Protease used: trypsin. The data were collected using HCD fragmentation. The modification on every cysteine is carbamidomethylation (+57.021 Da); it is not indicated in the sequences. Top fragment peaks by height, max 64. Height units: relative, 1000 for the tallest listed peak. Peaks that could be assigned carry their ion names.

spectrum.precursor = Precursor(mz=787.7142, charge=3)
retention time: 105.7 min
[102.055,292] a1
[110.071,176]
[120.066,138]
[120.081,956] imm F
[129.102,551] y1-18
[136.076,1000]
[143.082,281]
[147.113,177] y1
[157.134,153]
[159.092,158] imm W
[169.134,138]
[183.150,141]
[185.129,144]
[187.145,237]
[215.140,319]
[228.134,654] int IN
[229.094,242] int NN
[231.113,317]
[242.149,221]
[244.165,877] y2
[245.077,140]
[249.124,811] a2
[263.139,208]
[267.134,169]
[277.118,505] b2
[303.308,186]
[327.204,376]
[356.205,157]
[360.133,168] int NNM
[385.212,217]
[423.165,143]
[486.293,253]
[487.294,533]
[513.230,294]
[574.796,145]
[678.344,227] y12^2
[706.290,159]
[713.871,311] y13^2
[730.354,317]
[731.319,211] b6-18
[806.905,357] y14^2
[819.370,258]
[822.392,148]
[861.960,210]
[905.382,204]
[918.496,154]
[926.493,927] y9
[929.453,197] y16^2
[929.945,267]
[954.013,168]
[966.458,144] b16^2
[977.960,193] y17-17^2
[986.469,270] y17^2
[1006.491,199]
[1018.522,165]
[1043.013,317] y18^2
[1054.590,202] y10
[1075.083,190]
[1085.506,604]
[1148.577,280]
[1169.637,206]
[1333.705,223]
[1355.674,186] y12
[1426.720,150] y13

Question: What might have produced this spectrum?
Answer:
  EFINNMWAWDKPVSVNGEPK 0.99